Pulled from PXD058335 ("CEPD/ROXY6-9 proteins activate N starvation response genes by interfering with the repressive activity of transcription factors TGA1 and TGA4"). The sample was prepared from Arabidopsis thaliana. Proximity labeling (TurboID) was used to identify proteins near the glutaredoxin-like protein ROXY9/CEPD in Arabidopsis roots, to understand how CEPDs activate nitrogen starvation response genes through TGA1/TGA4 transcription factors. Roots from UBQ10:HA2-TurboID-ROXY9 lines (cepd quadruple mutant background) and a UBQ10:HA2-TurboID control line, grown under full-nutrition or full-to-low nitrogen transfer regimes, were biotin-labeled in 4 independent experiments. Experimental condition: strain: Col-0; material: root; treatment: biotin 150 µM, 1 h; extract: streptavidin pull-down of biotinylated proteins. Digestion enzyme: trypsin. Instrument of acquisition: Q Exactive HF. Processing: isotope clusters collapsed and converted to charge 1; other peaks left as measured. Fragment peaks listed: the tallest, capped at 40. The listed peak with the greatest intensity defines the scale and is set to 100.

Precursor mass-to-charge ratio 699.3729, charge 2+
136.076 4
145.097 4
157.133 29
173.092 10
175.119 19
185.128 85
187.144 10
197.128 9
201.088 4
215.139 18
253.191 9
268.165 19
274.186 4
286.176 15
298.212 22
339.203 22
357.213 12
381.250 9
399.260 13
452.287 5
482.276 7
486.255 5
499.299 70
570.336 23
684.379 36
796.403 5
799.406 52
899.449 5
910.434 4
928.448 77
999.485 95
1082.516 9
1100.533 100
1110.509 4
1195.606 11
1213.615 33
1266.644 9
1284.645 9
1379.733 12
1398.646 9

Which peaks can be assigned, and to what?
175.12 = y1 +R; 274.19 = y2 +V; 499.30 = y4 +PQ; 570.34 = y5 +A; 684.38 = y6 +N; 799.41 = y7 +D; 928.45 = y8 +E; 999.49 = y9 +A; 1100.53 = y10 +T; 1213.62 = y11 +L; 1284.65 = y12 +A; 185.13 = b2 +IA; 298.21 = b3 +L; 399.26 = b4 +T; 899.45 = b9; 482.28 = y4-NH3; 910.43 = y8-H2O; 1082.52 = y10-H2O; 1195.61 = y11-H2O; 1266.64 = y12-H2O; 381.25 = b4-H2O; 452.29 = b5-H2O; 157.13 = a2; 145.10 = internal-TA-CO; 173.09 = internal-TA; 187.14 = internal-LT-CO; 197.13 = internal-LT-H2O; 201.09 = internal-AE; 215.14 = internal-LT; 268.17 = internal-ALT-H2O; 286.18 = internal-ALT; 357.21 = internal-ALTA

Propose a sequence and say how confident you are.
IALTAEDNAPQVR
Chance of being right: 99%